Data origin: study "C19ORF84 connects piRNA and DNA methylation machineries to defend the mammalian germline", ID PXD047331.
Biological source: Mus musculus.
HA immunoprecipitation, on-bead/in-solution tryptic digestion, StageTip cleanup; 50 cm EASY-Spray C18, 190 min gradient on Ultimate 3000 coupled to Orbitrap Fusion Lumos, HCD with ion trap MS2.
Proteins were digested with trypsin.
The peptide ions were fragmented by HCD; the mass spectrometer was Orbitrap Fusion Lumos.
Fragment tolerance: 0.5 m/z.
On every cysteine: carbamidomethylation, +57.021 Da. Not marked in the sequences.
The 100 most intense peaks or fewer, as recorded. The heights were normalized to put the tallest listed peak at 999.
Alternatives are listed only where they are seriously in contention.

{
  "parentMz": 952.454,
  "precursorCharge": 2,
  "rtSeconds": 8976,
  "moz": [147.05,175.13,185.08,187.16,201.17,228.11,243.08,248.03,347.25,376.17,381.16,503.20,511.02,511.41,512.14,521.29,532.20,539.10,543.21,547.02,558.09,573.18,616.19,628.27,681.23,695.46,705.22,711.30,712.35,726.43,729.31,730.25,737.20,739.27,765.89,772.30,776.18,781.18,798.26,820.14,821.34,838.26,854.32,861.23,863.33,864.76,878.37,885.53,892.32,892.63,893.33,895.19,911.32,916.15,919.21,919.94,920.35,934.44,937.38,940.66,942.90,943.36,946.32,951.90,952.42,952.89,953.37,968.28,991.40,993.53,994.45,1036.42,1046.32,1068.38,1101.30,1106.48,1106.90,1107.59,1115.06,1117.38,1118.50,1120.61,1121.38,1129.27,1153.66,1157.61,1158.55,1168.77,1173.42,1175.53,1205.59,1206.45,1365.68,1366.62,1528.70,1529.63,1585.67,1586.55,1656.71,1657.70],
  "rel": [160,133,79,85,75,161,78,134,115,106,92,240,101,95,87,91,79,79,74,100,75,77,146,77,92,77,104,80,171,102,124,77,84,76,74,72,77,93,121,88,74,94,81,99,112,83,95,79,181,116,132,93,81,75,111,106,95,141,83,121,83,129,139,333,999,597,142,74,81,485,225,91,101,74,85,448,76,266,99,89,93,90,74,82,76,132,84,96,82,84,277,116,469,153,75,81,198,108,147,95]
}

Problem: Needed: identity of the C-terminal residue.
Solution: Arginine, R.

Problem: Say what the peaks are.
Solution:
y1 +R: 175.13
y5: 503.20
y6 +L: 616.19
y7 +I: 729.31
y8 +Y: 892.32
y9 +T: 993.53
y10 +I: 1106.48
y11 +V: 1205.59
y12 +C: 1365.68
y13 +Y: 1528.70
y14 +G: 1585.67
y15 +A: 1656.71
b2 +SC: 248.03
b4 +AG: 376.17
b5 +Y: 539.10
b7 +CV: 798.26
b8 +I: 911.32
b10 +TY: 1175.53
y7-H2O: 711.30
y7-NH3: 712.35
a5: 511.02
a14: 1529.63
precursor-H2O++: 943.36
y7 isotope: 730.25
y9 isotope: 994.45
y11 isotope: 1206.45
y12 isotope: 1366.62
y14 isotope: 1586.55
y15 isotope: 1657.70

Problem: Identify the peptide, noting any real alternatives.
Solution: SCAGYCVITYILGVGDR (prob. 99%)

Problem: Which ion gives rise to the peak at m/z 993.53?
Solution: The ion y9 accounts for m/z 993.53: the last 9 residues (TYILGVGDR), charge 1+.